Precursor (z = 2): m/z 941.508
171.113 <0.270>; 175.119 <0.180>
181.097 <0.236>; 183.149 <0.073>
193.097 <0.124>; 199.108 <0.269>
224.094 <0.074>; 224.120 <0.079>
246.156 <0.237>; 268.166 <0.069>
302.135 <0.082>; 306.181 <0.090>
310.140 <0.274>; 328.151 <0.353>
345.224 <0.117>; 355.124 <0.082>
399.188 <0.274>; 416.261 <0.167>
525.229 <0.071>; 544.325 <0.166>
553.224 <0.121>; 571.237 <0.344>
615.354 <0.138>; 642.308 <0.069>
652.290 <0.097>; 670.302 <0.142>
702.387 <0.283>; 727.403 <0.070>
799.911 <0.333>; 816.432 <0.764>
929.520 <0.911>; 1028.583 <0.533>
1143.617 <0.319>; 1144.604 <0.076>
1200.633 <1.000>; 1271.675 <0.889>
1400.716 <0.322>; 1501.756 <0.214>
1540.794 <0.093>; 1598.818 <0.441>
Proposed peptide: LGIPTEAGDVINSAQAVAR (very high)
Mods: none | Chemical formula: C80H136N24O28 | Monoisotopic mass: 1880.9956 Da | Explained intensity: 88% | Bonds covered: 17 of 18 | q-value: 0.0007 | Specificity: one end was not made by the enzyme | Residues the ladder does not order: L1-G2
Annotation: 171.113: b2, 175.119: y1, 181.097: PT-H2O internal, 199.108: PT internal, 246.156: y2, 268.166: GIP internal, 302.135: TEA internal, 310.140: PTE-H2O internal, 328.151: PTE internal, 345.224: y3, 399.188: PTEA internal, 416.261: y4, 544.325: y5, 571.237: PTEAGD internal, 615.354: y6, 702.387: y7, 799.911: y16²⁺, 816.432: y8, 929.520: y9, 1028.583: y10, 1143.617: y11, 1200.633: y12, 1271.675: y13, 1400.716: y14, 1501.756: y15, 1598.818: y16

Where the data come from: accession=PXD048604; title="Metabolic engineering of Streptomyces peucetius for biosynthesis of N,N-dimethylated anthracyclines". The sample comes from Streptomyces peucetius subsp. caesius. Protease for the digest: trypsin. Precursors were fragmented using HCD; instrument: Q Exactive HF.